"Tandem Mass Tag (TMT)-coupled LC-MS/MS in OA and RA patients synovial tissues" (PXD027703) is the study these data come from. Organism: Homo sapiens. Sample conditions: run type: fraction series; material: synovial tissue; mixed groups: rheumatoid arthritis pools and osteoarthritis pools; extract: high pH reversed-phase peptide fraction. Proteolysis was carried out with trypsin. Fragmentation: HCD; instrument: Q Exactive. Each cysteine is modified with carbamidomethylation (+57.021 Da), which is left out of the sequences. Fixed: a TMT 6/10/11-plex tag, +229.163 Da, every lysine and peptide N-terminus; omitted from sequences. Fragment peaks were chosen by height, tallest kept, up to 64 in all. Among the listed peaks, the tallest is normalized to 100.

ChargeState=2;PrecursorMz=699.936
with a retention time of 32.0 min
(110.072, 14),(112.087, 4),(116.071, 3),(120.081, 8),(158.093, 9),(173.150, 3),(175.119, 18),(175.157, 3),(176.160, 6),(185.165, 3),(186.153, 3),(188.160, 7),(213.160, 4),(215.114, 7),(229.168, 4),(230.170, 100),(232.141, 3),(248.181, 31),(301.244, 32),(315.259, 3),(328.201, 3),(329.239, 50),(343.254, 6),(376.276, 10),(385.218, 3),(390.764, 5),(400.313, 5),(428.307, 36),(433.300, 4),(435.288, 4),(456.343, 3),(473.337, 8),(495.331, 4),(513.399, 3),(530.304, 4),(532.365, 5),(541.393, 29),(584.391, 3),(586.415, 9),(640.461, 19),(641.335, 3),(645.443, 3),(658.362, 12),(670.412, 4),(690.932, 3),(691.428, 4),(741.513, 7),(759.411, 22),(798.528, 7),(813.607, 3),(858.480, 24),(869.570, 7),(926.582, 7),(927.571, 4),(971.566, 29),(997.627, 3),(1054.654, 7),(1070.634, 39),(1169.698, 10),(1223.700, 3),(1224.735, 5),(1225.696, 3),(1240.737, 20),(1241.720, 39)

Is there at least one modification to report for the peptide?
No reportable modification.

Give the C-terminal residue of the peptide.
That is arginine (R).

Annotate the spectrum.
112.087: imm. R-NH3, 158.093: y1-NH3, 175.119: y1, 185.165: internal VL-CO, 213.160: internal VL, 215.114: y2-NH3, 230.170: whole tag, 232.141: y2, 301.244: a1, 328.201: y3-NH3, 329.239: b1, 385.218: y4-NH3, 400.313: a2, 428.307: b2, 513.399: a3, 530.304: y6, 541.393: b3, 640.461: b4, 641.335: y8-NH3, 658.362: y8, 690.932: precursor-H2O²⁺, 691.428: precursor-NH3²⁺, 741.513: b5, 759.411: y9, 798.528: b6, 858.480: y10, 869.570: b7, 926.582: b8, 971.566: y11, 997.627: b9, 1054.654: b10, 1070.634: y12

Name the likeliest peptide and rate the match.
* VVLVTGAGAGLGR | 99%

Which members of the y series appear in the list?
y1, y2, y6, y8, y9, y10, y11 and y12.